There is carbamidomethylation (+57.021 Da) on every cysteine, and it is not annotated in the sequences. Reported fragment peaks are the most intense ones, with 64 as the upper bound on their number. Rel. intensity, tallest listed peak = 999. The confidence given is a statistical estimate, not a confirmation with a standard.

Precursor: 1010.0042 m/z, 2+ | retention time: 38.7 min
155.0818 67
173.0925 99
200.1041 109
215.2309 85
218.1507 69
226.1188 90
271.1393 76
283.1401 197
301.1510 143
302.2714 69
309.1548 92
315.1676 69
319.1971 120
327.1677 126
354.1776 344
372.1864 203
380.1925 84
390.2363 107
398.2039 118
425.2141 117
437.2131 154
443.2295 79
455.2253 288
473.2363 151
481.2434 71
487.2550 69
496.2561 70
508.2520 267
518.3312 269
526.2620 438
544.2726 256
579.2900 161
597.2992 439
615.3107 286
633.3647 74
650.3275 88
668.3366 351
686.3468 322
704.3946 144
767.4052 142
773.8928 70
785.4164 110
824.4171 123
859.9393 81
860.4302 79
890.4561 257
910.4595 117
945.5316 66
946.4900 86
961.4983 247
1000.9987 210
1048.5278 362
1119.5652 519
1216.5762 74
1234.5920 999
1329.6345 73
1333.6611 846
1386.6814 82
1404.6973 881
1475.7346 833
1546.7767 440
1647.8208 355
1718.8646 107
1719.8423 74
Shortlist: {"GAATATAAAVDASAGEADKATAK": "99%"}
Mods: none
Calculated mass: 2017.9916 Da
Share of listed intensity explained: 84%
Cleavages seen: 18 of 22
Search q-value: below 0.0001
Order taken from the database: G1-A3, G15-E16, A22-K23
Annotation:
155.0818	internal AT-H2O
173.0925	internal AT
200.1041	b3
218.1507	y2
283.1401	b4-H2O
301.1510	b4
315.1676	internal ADK
319.1971	y3
354.1776	b5-H2O
372.1864	b5
390.2363	y4
455.2253	b6-H2O
473.2363	b6
518.3312	y5
526.2620	b7-H2O
544.2726	b7
597.2992	b8-H2O
615.3107	b8
633.3647	y6
668.3366	b9-H2O
686.3468	b9
704.3946	y7
767.4052	b10-H2O
773.8928	y17++
785.4164	b10
824.4171	y18++
859.9393	y19++
890.4561	y9
910.4595	y20++
961.4983	y10
1000.9987	precursor-H2O++
1048.5278	y11
1119.5652	y12
1216.5762	y13-H2O
1234.5920	y13
1333.6611	y14
1386.6814	y15-H2O
1404.6973	y15
1475.7346	y16
1546.7767	y17
1647.8208	y18
1718.8646	y19

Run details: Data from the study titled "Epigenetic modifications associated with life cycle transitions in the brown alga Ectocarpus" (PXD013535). Species: Ectocarpus siliculosus. Sample conditions: strain: Ec32; material: histones from isolated nuclei; extract: acid-extracted histones, SDS-PAGE gel band, protease digest. Digestion enzyme: trypsin. MS/MS on Q Exactive HF-X, fragmentation by HCD.